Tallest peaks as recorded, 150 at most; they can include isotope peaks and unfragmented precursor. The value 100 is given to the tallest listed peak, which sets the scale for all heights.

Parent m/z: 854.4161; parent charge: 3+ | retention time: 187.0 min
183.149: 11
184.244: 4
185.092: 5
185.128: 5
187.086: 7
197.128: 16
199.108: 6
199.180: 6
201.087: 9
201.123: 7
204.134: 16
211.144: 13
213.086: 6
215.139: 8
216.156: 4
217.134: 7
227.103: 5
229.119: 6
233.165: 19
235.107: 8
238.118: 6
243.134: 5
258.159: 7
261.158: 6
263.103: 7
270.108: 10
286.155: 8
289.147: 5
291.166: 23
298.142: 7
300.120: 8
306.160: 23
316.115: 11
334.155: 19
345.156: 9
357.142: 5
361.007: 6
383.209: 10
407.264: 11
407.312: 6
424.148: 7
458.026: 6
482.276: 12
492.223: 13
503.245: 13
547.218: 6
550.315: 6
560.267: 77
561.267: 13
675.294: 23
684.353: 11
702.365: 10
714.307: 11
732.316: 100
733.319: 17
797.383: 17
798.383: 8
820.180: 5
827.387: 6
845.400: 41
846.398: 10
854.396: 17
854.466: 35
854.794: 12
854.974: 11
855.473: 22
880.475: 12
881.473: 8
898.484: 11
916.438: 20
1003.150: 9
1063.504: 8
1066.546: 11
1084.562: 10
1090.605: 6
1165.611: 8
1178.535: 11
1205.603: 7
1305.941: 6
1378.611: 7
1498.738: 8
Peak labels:
204.13,y2 +GK
291.17,y3 +S
503.25,y5 +PD
560.27,y6 +G
675.29,y7 +D
732.32,y8 +G
845.40,y9 +I
916.44,y10 +A
1063.50,y11 +F
1178.54,y12 +D
1378.61,y14 +AE
334.16,b2 +FW
492.22,b4 +GT
702.37,b6 +PL
898.48,b8 +PV
1084.56,b9 +W
1498.74,b13
714.31,y8-18
827.39,y9-18
684.35,b6-18
880.48,b8-18
1066.55,b9-18
1165.61,b10-18
306.16,a2
183.15,int PL-28
185.09,int PD-28
185.13,int AI
197.13,int PV
199.11,int TP
201.09,int AE
211.14,int PL
213.09,int PD
235.11,int DF-28
258.16,int VW-28
263.10,int DF
270.11,int DGP
286.16,int VW
300.12,int PDS
316.12,int AED
345.16,int WGT
357.14,int GPDS
383.21,int PVW
407.26,int PLPV
482.28,int PVWV
561.27,y6 isotope
733.32,y8 isotope
846.40,y9 isotope
881.47,b8-18 isotope
ID: FWGTPLPVWVAEDFAIGDGPDSGK
Est. probability: 99%
Chemical formula: C121H169N27O35 | Calculated monoisotopic mass: 2560.2274 Da | Explained intensity: 71% | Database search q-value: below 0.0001 | Protein: Isoleucine--tRNA ligase (ileS, Q8KFL5) | Protein positions: 464-487 | Species: Chlorobaculum tepidum

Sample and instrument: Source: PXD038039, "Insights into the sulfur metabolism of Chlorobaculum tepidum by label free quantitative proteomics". Material from Chlorobaculum tepidum TLS was analysed. Conditions of this sample: material: whole cell lysate; time: 40 hours post incubation. Proteins were digested with trypsin. Tandem mass spectra were obtained by HCD.